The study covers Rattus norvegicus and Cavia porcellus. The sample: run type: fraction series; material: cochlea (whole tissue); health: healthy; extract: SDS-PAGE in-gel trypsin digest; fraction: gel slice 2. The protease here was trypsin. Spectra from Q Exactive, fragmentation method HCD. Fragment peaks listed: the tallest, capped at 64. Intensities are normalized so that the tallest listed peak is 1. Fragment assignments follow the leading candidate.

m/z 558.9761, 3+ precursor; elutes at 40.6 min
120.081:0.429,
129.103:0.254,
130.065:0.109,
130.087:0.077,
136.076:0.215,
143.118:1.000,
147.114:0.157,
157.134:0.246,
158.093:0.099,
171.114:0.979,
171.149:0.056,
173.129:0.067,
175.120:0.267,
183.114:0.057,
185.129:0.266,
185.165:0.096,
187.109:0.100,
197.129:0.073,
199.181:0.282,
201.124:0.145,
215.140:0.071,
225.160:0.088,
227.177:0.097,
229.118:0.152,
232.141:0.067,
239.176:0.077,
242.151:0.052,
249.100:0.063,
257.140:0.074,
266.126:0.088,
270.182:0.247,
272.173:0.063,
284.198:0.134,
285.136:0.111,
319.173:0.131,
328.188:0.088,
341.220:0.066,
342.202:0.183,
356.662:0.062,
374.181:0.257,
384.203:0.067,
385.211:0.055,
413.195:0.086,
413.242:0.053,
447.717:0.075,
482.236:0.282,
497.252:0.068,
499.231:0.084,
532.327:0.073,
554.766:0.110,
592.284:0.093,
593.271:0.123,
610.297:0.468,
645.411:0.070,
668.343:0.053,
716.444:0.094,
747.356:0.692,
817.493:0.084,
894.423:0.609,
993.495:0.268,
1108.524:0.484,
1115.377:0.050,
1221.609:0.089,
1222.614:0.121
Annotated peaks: 175.12 (y1+); 232.14 (y2+); 319.17 (y3+); 482.24 (y4+); 610.30 (y5+); 747.36 (y6+); 374.18 (y6++); 894.42 (y7+); 447.72 (y7++); 993.50 (y8+); 497.25 (y8++); 1108.52 (y9+); 554.77 (y9++); 1221.61 (y10+); 171.11 (b2+); 270.18 (b3+); 341.22 (b4+); 158.09 (y1-NH3+); 592.28 (y5-H2O+); 593.27 (y5-NH3+); 143.12 (a2+); 157.13 (int. AL-CO); 185.13 (int. AL); 199.18 (int. LI-CO); 201.12 (int. ID-CO); 227.18 (int. LI); 229.12 (int. ID); 257.14 (int. FH-CO); 266.13 (int. HQ); 284.20 (int. VAL); 285.14 (int. FH); 328.19 (int. IDV); 342.20 (int. LID); 384.20 (int. VFH); 413.20 (int. FHQ); 413.24 (int. ALID); 499.23 (int. DVFH); 120.08 (immonium F); 136.08 (immonium Y); 1222.61 (y10+ 13C)
ID: AVVALIDVFHQYSGR
Probability: 99%
Modifications: none | Monoisotopic mass: 1673.8889 Da | Explained intensity: 82% | Backbone bonds with an ion: 13 of 14 | Source protein: Protein S100 (S100B, A0A286XMW9) | Protein positions: 7-21